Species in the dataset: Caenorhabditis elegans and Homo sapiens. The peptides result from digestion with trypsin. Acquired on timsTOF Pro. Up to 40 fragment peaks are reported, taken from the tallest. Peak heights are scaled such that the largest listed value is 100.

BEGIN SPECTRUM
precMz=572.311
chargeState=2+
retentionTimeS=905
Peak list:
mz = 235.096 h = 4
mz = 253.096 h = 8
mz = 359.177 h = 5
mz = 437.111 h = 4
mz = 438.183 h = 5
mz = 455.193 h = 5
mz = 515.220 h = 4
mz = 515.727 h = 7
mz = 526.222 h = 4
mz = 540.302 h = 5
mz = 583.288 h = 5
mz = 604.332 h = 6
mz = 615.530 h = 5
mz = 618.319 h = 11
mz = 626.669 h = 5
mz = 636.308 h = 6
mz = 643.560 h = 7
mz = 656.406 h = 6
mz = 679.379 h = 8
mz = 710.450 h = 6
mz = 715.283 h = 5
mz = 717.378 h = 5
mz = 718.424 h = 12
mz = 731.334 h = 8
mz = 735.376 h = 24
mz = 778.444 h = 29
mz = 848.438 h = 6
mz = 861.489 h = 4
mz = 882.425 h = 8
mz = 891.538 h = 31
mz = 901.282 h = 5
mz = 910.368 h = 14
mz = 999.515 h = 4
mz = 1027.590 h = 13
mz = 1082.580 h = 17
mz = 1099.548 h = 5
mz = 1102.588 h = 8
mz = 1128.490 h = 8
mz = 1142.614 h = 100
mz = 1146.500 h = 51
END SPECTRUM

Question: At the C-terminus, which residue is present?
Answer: It is lysine (K).

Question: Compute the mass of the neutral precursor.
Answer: 1142.607 Da, calculated as (m/z − 1.00728) × 2.

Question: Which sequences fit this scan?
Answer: DHLVGNVYVK - confident

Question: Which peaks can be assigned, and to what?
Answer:
253.096	b2
636.308	b6
679.379	y6
717.378	b7-H2O
735.376	b7
778.444	y7
891.538	y8